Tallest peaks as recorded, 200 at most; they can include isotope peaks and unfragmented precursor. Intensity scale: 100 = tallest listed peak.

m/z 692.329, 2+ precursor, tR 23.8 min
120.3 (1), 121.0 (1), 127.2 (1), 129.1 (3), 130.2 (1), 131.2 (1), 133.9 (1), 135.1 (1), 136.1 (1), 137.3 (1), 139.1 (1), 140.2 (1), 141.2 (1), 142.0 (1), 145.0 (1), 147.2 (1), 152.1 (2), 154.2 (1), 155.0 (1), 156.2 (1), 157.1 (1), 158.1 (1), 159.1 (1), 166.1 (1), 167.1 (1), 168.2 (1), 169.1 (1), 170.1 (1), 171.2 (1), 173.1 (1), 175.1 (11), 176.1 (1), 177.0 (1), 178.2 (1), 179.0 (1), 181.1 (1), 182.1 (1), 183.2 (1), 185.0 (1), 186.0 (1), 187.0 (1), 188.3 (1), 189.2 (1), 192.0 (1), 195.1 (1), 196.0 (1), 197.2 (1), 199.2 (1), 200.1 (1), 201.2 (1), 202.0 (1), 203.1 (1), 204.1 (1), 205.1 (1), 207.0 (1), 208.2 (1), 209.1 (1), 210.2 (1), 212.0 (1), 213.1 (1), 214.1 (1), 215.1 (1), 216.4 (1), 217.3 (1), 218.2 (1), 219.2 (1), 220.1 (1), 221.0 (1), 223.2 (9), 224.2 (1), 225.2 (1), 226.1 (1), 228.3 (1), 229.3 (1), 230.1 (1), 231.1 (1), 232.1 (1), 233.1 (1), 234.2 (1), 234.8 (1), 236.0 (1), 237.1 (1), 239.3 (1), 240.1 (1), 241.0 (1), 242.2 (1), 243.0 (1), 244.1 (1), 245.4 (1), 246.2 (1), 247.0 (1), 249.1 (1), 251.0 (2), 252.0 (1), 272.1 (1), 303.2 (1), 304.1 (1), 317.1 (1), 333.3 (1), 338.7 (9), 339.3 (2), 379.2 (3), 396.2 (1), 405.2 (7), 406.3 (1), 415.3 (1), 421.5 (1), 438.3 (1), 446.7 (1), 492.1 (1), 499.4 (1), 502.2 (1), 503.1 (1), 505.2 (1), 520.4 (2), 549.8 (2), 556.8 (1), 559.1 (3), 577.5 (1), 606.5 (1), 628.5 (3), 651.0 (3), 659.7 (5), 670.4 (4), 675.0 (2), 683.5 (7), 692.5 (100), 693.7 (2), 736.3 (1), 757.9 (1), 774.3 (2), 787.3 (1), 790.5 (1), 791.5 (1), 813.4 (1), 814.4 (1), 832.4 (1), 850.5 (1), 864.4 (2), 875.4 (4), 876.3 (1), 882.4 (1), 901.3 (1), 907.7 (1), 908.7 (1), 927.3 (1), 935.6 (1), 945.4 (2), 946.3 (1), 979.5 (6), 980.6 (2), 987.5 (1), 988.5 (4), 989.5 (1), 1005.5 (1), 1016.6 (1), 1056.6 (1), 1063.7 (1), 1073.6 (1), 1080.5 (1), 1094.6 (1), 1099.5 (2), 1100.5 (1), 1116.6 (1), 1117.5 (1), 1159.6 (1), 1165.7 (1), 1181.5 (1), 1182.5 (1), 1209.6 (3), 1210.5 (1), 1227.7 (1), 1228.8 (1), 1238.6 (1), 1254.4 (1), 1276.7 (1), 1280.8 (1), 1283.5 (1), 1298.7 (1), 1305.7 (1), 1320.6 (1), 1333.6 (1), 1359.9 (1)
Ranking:
  SYQLTDRDTER	very high, 99%
Chemical formula: C56H90N18O23; Intensity explained: 31%; Cleavages seen: 9 of 10; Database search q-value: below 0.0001; Source protein: Polysaccharide deacetylase family protein (MSMEG_5728, A0R473); Species: Mycolicibacterium smegmatis; Neutral mass: 1382.643 Da
Peak annotations:
mz,ion
175.1,y1
304.1,y2
405.2,y3
520.4,y4
338.7,y5²⁺
396.2,y6²⁺
446.7,y7²⁺
1005.5,y8
251.0,b2
379.2,b3
864.4,b7
979.5,b8
1080.5,b9
1209.6,b10
158.1,y1-NH3
502.2,y4-H2O
774.3,y6-NH3
875.4,y7-NH3
987.5,y8-H2O
988.5,y8-NH3
1116.6,y9-NH3
223.2,a2
683.5,p-H2O²⁺
136.1,immonium Y
406.3,y3 iso1
876.3,y7-NH3 iso1
980.6,b8 iso1
989.5,y8-NH3 iso1
1117.5,y9-NH3 iso1
1210.5,b10 iso1

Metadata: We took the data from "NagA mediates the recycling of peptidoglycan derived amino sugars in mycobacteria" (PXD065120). The sample comes from Mycolicibacterium smegmatis. Sample details: material: whole cells; medium: Middlebrook 7H9; time: mid-exponential phase (OD600 0.8); genotype: nagA deletion mutant. The peptides come from proteins digested with trypsin. These spectra were measured on Orbitrap Fusion. The fragment scans are low resolution (about ±0.5 m/z).